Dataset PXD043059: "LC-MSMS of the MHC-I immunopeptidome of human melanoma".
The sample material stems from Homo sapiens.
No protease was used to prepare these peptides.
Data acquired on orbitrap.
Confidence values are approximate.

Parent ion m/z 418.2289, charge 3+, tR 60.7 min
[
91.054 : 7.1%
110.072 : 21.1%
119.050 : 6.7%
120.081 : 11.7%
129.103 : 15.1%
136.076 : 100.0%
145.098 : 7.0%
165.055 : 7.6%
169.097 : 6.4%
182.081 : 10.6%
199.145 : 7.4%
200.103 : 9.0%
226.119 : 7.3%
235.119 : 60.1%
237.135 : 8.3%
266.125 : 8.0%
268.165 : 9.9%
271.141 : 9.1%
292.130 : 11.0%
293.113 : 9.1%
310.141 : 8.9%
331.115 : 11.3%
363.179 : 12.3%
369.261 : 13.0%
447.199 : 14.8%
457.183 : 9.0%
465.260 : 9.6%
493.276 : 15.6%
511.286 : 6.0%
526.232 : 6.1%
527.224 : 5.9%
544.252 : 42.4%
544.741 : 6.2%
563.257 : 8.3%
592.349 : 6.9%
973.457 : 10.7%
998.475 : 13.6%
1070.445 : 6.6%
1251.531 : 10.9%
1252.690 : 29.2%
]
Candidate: ATLGPAVVPHQY
Chance of being right: 0.90
Mods: none
Formula: C58H89N15O16
Mass error: +2.9 ppm
Explained intensity: 64%
Bonds covered: 5 of 11
Protein: Pumilio homolog 1 (PUM1, Q14671)
Location: 449-460
Taxon: Homo sapiens
Neutral mass: 1251.665 Da
Assigned peaks:
  182.081 y1
  310.141 y2
  447.199 y3
  544.252 y4
  511.286 b6
  292.130 y2-H2O
  293.113 y2-NH3
  527.224 y4-NH3
  268.165 b3-H2O
  493.276 b6-H2O
  592.349 b7-H2O
  145.098 a2
  169.097 internal PA
  199.145 internal VV
  226.119 internal GPA
  235.119 internal PH
  266.125 internal HQ
  363.179 internal PHQ
  110.072 immonium H
  136.076 immonium Y